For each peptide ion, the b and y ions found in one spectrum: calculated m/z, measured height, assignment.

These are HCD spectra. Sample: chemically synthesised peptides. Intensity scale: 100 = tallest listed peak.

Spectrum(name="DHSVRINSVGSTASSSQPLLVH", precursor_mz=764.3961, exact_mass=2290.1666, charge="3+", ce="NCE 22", mz=[156.077, 253.093, 255.145, 368.229, 455.230, 484.264, 504.765, 533.275, 570.306, 576.791, 578.366, 595.295, 613.822, 627.315, 642.333, 662.834, 691.867, 706.350, 735.383, 749.866, 793.457, 857.411, 880.489, 909.454, 962.480, 967.521, 976.532, 1008.522, 1019.022, 1020.048, 1038.558, 1065.544, 1068.556, 1139.605, 1152.576, 1283.659], RelativeIntensity=[48, 27, 23, 14, 13, 7, 46, 25, 9, 37, 93, 5, 9, 61, 5, 100, 6, 67, 6, 31, 42, 89, 49, 7, 21, 99, 6, 17, 24, 35, 43, 10, 35, 12, 10, 12], assignment=["y1", "b2", "y2", "y3", "b8++", "y9++", "b9++", "b10++", "y11++", "b11++", "y5", "b5", "y12++", "b12++", "y13++", "b13++", "y14++", "b14++", "y15++", "b15++", "y7", "b17++", "y8", "b8", "b19++", "y9", "y19++", "b9", "b20++", "y20++", "y10", "b10", "b21++", "y11", "b11", "y13"])

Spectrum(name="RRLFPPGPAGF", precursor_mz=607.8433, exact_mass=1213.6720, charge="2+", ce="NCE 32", mz=[166.086, 223.108, 294.145, 313.210, 335.711, 384.237, 391.198, 412.748, 426.294, 448.219, 461.275, 496.793, 525.304, 545.272, 573.362, 642.325, 670.415, 789.393, 824.489, 902.477, 1058.578], RelativeIntensity=[39, 11, 3, 8, 10, 6, 23, 13, 4, 9, 15, 22, 19, 32, 25, 100, 3, 9, 12, 3, 5], assignment=["y1", "y2", "y3", "b2", "b5++", "b6++", "y4", "b7++", "b3", "y5", "b8++", "b9++", "b10++", "y6", "b4", "y7", "b5", "y8", "b7", "y9", "y10"])

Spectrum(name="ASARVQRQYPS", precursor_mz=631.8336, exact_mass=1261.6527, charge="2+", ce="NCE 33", mz=[159.076, 203.103, 307.174, 366.166, 385.225, 386.215, 449.254, 485.283, 494.225, 517.281, 530.786, 552.799, 579.312, 596.315, 613.342, 650.326, 769.443, 778.384, 877.453], RelativeIntensity=[7, 100, 1, 12, 38, 11, 25, 4, 2, 14, 32, 10, 20, 5, 9, 6, 7, 8, 16], assignment=["b2", "y2", "b6++", "y3", "b7++", "b4", "b8++", "b5", "y4", "y8++", "b9++", "y9++", "b10++", "y10++", "b6", "y5", "b7", "y6", "y7"])